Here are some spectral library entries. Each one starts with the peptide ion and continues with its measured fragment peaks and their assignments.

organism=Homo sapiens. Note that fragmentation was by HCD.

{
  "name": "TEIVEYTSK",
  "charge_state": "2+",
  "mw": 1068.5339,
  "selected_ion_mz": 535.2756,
  "peaks": [
  {"Mz": 140.071, "int": 2},
  {"Mz": 147.113, "int": 1, "ann": "y1+"},
  {"Mz": 149.046, "int": 1},
  {"Mz": 167.055, "int": 6},
  {"Mz": 168.066, "int": 4},
  {"Mz": 170.045, "int": 1},
  {"Mz": 185.093, "int": 5},
  {"Mz": 185.166, "int": 2, "ann": "IV-CO internal"},
  {"Mz": 187.071, "int": 1},
  {"Mz": 203.103, "int": 43, "ann": "a2+"},
  {"Mz": 213.087, "int": 2, "ann": "b2-H2O+"},
  {"Mz": 213.160, "int": 1, "ann": "IV internal"},
  {"Mz": 231.098, "int": 89, "ann": "b2+"},
  {"Mz": 234.146, "int": 2, "ann": "y2+"},
  {"Mz": 239.095, "int": 8},
  {"Mz": 240.095, "int": 1},
  {"Mz": 281.050, "int": 6},
  {"Mz": 286.023, "int": 1},
  {"Mz": 294.953, "int": 2},
  {"Mz": 297.083, "int": 1},
  {"Mz": 299.062, "int": 67},
  {"Mz": 335.193, "int": 4, "ann": "y3+"},
  {"Mz": 344.182, "int": 18, "ann": "b3+"},
  {"Mz": 344.976, "int": 2},
  {"Mz": 359.029, "int": 7},
  {"Mz": 415.038, "int": 19},
  {"Mz": 420.231, "int": 8, "ann": "y7++"},
  {"Mz": 443.252, "int": 3, "ann": "b4+"},
  {"Mz": 496.248, "int": 3},
  {"Mz": 498.258, "int": 10, "ann": "y4+"},
  {"Mz": 503.109, "int": 29},
  {"Mz": 519.140, "int": 9},
  {"Mz": 526.272, "int": 6, "ann": "prec-H2O++"},
  {"Mz": 544.247, "int": 1},
  {"Mz": 609.291, "int": 1, "ann": "y5-H2O+"},
  {"Mz": 627.300, "int": 29, "ann": "y5+"},
  {"Mz": 642.317, "int": 1},
  {"Mz": 643.331, "int": 1},
  {"Mz": 698.986, "int": 1},
  {"Mz": 726.368, "int": 59, "ann": "y6+"},
  {"Mz": 751.339, "int": 1},
  {"Mz": 839.452, "int": 100, "ann": "y7+"},
  {"Mz": 840.617, "int": 1},
  {"Mz": 968.488, "int": 4, "ann": "y8+"},
  {"Mz": 969.505, "int": 1}
]
}
Estimated confidence: very strong

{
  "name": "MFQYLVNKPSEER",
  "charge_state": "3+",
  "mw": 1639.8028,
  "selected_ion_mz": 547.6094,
  "peaks": [
  {"Mz": 120.081, "int": 11, "ann": "immonium F"},
  {"Mz": 129.103, "int": 9},
  {"Mz": 136.076, "int": 10, "ann": "immonium Y"},
  {"Mz": 147.113, "int": 3},
  {"Mz": 159.092, "int": 3},
  {"Mz": 175.120, "int": 10, "ann": "y1+"},
  {"Mz": 197.130, "int": 8},
  {"Mz": 201.124, "int": 10},
  {"Mz": 206.101, "int": 13},
  {"Mz": 215.139, "int": 13},
  {"Mz": 225.123, "int": 11},
  {"Mz": 241.083, "int": 6, "ann": "EE-H2O internal"},
  {"Mz": 246.157, "int": 16},
  {"Mz": 250.119, "int": 4},
  {"Mz": 251.122, "int": 81, "ann": "a2+"},
  {"Mz": 259.093, "int": 7, "ann": "EE internal"},
  {"Mz": 276.137, "int": 8, "ann": "FQ internal"},
  {"Mz": 279.117, "int": 28, "ann": "b2+"},
  {"Mz": 292.130, "int": 3, "ann": "QY internal"},
  {"Mz": 304.162, "int": 8, "ann": "y2+"},
  {"Mz": 354.168, "int": 11},
  {"Mz": 377.175, "int": 3},
  {"Mz": 388.189, "int": 7},
  {"Mz": 407.174, "int": 16, "ann": "b3+"},
  {"Mz": 409.220, "int": 27},
  {"Mz": 430.218, "int": 10, "ann": "y7++"},
  {"Mz": 448.904, "int": 8},
  {"Mz": 453.990, "int": 6},
  {"Mz": 454.975, "int": 16},
  {"Mz": 479.753, "int": 23, "ann": "y8++"},
  {"Mz": 483.213, "int": 7},
  {"Mz": 488.254, "int": 6},
  {"Mz": 503.930, "int": 8, "ann": "y12+++"},
  {"Mz": 504.269, "int": 10, "ann": "y12+++ iso1"},
  {"Mz": 531.944, "int": 3},
  {"Mz": 536.294, "int": 25, "ann": "y9++"},
  {"Mz": 542.269, "int": 7},
  {"Mz": 590.284, "int": 10},
  {"Mz": 595.300, "int": 31},
  {"Mz": 617.290, "int": 40, "ann": "y5+"},
  {"Mz": 617.826, "int": 54, "ann": "y10++"},
  {"Mz": 618.327, "int": 56, "ann": "y10++ iso1"},
  {"Mz": 669.293, "int": 7},
  {"Mz": 672.847, "int": 14, "ann": "y11-H2O++"},
  {"Mz": 673.345, "int": 46, "ann": "y11-NH3++"},
  {"Mz": 681.856, "int": 100, "ann": "y11++"},
  {"Mz": 684.338, "int": 8},
  {"Mz": 688.387, "int": 4},
  {"Mz": 724.340, "int": 19},
  {"Mz": 725.352, "int": 9},
  {"Mz": 734.885, "int": 4},
  {"Mz": 737.876, "int": 6},
  {"Mz": 745.390, "int": 6, "ann": "y6+"},
  {"Mz": 753.347, "int": 10},
  {"Mz": 755.390, "int": 74, "ann": "y12++"},
  {"Mz": 755.891, "int": 84, "ann": "y12++ iso1"},
  {"Mz": 765.371, "int": 6, "ann": "b6-NH3+"},
  {"Mz": 853.380, "int": 21},
  {"Mz": 854.395, "int": 7},
  {"Mz": 859.431, "int": 15, "ann": "y7+"},
  {"Mz": 868.414, "int": 4},
  {"Mz": 907.462, "int": 4},
  {"Mz": 947.527, "int": 4},
  {"Mz": 958.501, "int": 8, "ann": "y8+"}
]
}
Estimated confidence: very strong

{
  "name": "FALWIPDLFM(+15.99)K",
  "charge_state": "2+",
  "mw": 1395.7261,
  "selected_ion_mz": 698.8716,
  "peaks": [
  {"Mz": 120.081, "int": 7, "ann": "immonium F"},
  {"Mz": 159.092, "int": 9, "ann": "immonium W"},
  {"Mz": 175.119, "int": 1},
  {"Mz": 191.118, "int": 8, "ann": "a2+"},
  {"Mz": 219.113, "int": 32, "ann": "b2+"},
  {"Mz": 272.176, "int": 7, "ann": "LW-CO internal"},
  {"Mz": 287.176, "int": 5},
  {"Mz": 294.148, "int": 2, "ann": "y2+"},
  {"Mz": 300.172, "int": 19, "ann": "LW internal"},
  {"Mz": 306.159, "int": 2},
  {"Mz": 332.197, "int": 22, "ann": "b3+"},
  {"Mz": 371.209, "int": 4, "ann": "ALW internal"},
  {"Mz": 402.012, "int": 1},
  {"Mz": 405.193, "int": 1},
  {"Mz": 413.255, "int": 5, "ann": "LWI internal"},
  {"Mz": 419.246, "int": 3},
  {"Mz": 441.218, "int": 3, "ann": "y3+"},
  {"Mz": 445.282, "int": 3},
  {"Mz": 447.241, "int": 1},
  {"Mz": 473.254, "int": 4},
  {"Mz": 479.786, "int": 1},
  {"Mz": 484.294, "int": 4, "ann": "ALWI internal"},
  {"Mz": 490.282, "int": 12, "ann": "a4+"},
  {"Mz": 493.782, "int": 2},
  {"Mz": 515.776, "int": 1},
  {"Mz": 516.299, "int": 6},
  {"Mz": 518.278, "int": 29, "ann": "b4+"},
  {"Mz": 522.294, "int": 4},
  {"Mz": 524.781, "int": 4},
  {"Mz": 532.324, "int": 2},
  {"Mz": 554.300, "int": 6, "ann": "y4+"},
  {"Mz": 586.336, "int": 3},
  {"Mz": 589.817, "int": 3, "ann": "y9++"},
  {"Mz": 603.368, "int": 8, "ann": "a5+"},
  {"Mz": 615.362, "int": 2},
  {"Mz": 618.340, "int": 1},
  {"Mz": 631.362, "int": 14, "ann": "b5+"},
  {"Mz": 679.399, "int": 4},
  {"Mz": 689.377, "int": 1},
  {"Mz": 692.381, "int": 1},
  {"Mz": 702.385, "int": 17, "ann": "y6-CH4SO+"},
  {"Mz": 707.383, "int": 4},
  {"Mz": 748.371, "int": 4, "ann": "y6-H2O+"},
  {"Mz": 750.432, "int": 5},
  {"Mz": 759.429, "int": 1},
  {"Mz": 760.420, "int": 1},
  {"Mz": 764.404, "int": 4},
  {"Mz": 766.382, "int": 100, "ann": "y6+"},
  {"Mz": 815.469, "int": 4, "ann": "y7-CH4SO+"},
  {"Mz": 858.486, "int": 1},
  {"Mz": 863.478, "int": 3},
  {"Mz": 865.462, "int": 13},
  {"Mz": 879.465, "int": 43, "ann": "y7+"},
  {"Mz": 881.459, "int": 3},
  {"Mz": 933.528, "int": 1},
  {"Mz": 936.499, "int": 13},
  {"Mz": 986.553, "int": 1},
  {"Mz": 1001.546, "int": 5, "ann": "y8-CH4SO+"},
  {"Mz": 1048.556, "int": 4},
  {"Mz": 1065.547, "int": 30, "ann": "y8+"},
  {"Mz": 1106.598, "int": 8},
  {"Mz": 1178.638, "int": 7, "ann": "y9+"},
  {"Mz": 1234.653, "int": 1}
]
}
Estimated confidence: very strong

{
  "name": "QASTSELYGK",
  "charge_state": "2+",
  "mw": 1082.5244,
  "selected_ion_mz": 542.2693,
  "peaks": [
  {"Mz": 110.071, "int": 34},
  {"Mz": 129.102, "int": 84, "ann": "y1-H2O+"},
  {"Mz": 130.086, "int": 34, "ann": "y1-NH3+"},
  {"Mz": 136.076, "int": 38, "ann": "immonium Y"},
  {"Mz": 143.081, "int": 19},
  {"Mz": 147.113, "int": 61, "ann": "y1+"},
  {"Mz": 153.065, "int": 8},
  {"Mz": 154.097, "int": 26},
  {"Mz": 155.081, "int": 32},
  {"Mz": 161.091, "int": 11, "ann": "ST-CO internal"},
  {"Mz": 171.076, "int": 25, "ann": "ST-H2O internal"},
  {"Mz": 171.149, "int": 10},
  {"Mz": 172.108, "int": 33, "ann": "a2+"},
  {"Mz": 175.053, "int": 34},
  {"Mz": 175.119, "int": 8},
  {"Mz": 182.092, "int": 21, "ann": "b2-H2O+"},
  {"Mz": 183.076, "int": 12, "ann": "b2-NH3+"},
  {"Mz": 186.123, "int": 19, "ann": "y2-H2O+"},
  {"Mz": 189.086, "int": 7, "ann": "ST internal"},
  {"Mz": 200.103, "int": 17, "ann": "b2+"},
  {"Mz": 204.134, "int": 77, "ann": "y2+"},
  {"Mz": 207.113, "int": 8},
  {"Mz": 217.082, "int": 9, "ann": "SE internal"},
  {"Mz": 240.097, "int": 7},
  {"Mz": 251.150, "int": 7},
  {"Mz": 269.124, "int": 7, "ann": "b3-H2O+"},
  {"Mz": 284.009, "int": 10},
  {"Mz": 330.165, "int": 9, "ann": "SEL internal"},
  {"Mz": 333.212, "int": 12},
  {"Mz": 353.145, "int": 11},
  {"Mz": 355.045, "int": 8},
  {"Mz": 367.198, "int": 69, "ann": "y3+"},
  {"Mz": 411.221, "int": 9},
  {"Mz": 412.065, "int": 10},
  {"Mz": 424.710, "int": 23},
  {"Mz": 437.249, "int": 7},
  {"Mz": 439.194, "int": 7},
  {"Mz": 447.254, "int": 41},
  {"Mz": 459.266, "int": 8},
  {"Mz": 480.281, "int": 33, "ann": "y4+"},
  {"Mz": 497.154, "int": 19},
  {"Mz": 524.253, "int": 16},
  {"Mz": 525.149, "int": 9},
  {"Mz": 533.264, "int": 100, "ann": "prec-H2O++"},
  {"Mz": 552.276, "int": 10},
  {"Mz": 560.340, "int": 35},
  {"Mz": 586.245, "int": 34, "ann": "b6-H2O+"},
  {"Mz": 591.313, "int": 8, "ann": "y5-H2O+"},
  {"Mz": 609.324, "int": 11, "ann": "y5+"},
  {"Mz": 671.350, "int": 26},
  {"Mz": 678.347, "int": 9, "ann": "y6-H2O+"},
  {"Mz": 696.355, "int": 85, "ann": "y6+"},
  {"Mz": 699.335, "int": 32, "ann": "b7-H2O+"},
  {"Mz": 715.340, "int": 16},
  {"Mz": 730.446, "int": 65},
  {"Mz": 746.440, "int": 24},
  {"Mz": 785.418, "int": 8},
  {"Mz": 797.398, "int": 24, "ann": "y7+"},
  {"Mz": 828.426, "int": 7},
  {"Mz": 862.389, "int": 9, "ann": "b8-H2O+"},
  {"Mz": 884.438, "int": 58, "ann": "y8+"},
  {"Mz": 913.475, "int": 9},
  {"Mz": 955.472, "int": 10, "ann": "y9+"},
  {"Mz": 983.429, "int": 25}
]
}
Estimated confidence: very strong